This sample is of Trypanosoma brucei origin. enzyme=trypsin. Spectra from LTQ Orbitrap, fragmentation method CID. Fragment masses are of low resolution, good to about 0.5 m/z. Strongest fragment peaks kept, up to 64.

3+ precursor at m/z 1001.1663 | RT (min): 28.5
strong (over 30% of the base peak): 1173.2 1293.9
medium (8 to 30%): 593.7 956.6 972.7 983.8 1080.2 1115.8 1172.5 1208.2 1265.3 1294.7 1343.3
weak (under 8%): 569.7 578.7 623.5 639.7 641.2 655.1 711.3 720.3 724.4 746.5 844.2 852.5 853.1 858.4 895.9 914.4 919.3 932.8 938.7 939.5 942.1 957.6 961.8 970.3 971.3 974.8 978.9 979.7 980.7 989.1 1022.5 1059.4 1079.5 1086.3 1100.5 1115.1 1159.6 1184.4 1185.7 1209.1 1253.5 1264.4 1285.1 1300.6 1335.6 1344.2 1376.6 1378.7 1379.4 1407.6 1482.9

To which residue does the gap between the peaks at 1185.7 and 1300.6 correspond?
gap=114.9; residue=aspartate (D); residue mass=115.0

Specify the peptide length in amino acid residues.
The peptide has 32 residues.

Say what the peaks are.
y7: 746.5
y9 +PL: 956.6
y12 +GTA: 1185.7
y12²⁺: 593.7
y13 +D: 1300.6
y20²⁺: 972.7
y22²⁺ +DV: 1079.5
y23²⁺ +A: 1115.1
y24²⁺ +D: 1172.5
y25²⁺ +A: 1208.2
y26²⁺ +N: 1265.3
y27²⁺ +G: 1293.9
y28²⁺ +V: 1343.3
y29²⁺ +A: 1378.7
y9 13C: 957.6

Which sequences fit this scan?
STGAVGNADADVSAASQQADGTAPLIDKGVSK, 0.99

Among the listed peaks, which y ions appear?
y7, y9, y12, y13, y20, y22, y23, y24, y25, y26, y27, y28 and y29.

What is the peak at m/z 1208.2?
The peak at m/z 1208.2 is y25²⁺: the last 25 residues (ADADVSAASQQADGTAPLIDKGVSK), charge 2+.